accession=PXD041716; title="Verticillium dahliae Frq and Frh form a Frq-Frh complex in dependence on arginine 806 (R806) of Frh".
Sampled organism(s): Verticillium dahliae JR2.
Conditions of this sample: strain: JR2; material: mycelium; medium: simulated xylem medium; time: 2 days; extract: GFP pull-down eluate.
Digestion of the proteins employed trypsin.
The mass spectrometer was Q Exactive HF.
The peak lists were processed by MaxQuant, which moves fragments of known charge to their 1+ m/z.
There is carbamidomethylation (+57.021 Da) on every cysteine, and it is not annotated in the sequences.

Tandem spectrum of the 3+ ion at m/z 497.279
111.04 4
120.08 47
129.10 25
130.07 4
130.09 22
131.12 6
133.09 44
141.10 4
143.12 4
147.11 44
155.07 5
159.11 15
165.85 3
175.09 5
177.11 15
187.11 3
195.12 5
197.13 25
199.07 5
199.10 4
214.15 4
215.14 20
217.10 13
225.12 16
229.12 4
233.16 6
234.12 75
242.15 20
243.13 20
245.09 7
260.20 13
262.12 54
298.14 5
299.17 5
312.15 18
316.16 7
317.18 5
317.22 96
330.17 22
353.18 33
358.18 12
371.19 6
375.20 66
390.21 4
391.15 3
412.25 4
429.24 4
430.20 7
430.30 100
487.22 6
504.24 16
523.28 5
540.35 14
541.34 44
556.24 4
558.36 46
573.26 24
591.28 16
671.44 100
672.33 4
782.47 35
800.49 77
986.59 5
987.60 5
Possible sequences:
- NFLESVELQIGLK: very high, 99%
Modifications: none
Chemical formula: C68H112N16O21
Calculated monoisotopic mass: 1488.8188 Da
Bond coverage: 11 of 12
Taxon: Verticillium dahliae
Stretches of unproven order: N1-F2
Matched peaks:
ion	m/z
y4	430.30
y6	671.44
y3	317.22
y7	800.49
a2	234.12
b3	375.20
b2	262.12
F immonium	120.08
y5	558.36
y5-NH3	541.34
y1	147.11
y7-H2O	782.47
ELQ-H2O internal	353.18
y1-H2O	129.10
b5-H2O	573.26
LES internal	330.17
y1-NH3	130.09
LQ internal	242.15
LE internal	243.13
LE-CO internal	215.14
LES-H2O internal	312.15
LE-H2O internal	225.12
b5	591.28
b4	504.24
y3++	159.11
y2	260.20
b3-NH3	358.18
b2-NH3	245.09
b4-NH3	487.22
ELQ internal	371.19
QIG internal	299.17
y9	986.59
LQ-CO internal	214.15
LQIG internal	412.25
b6-H2O	672.33
VE internal	229.12
SV internal	187.11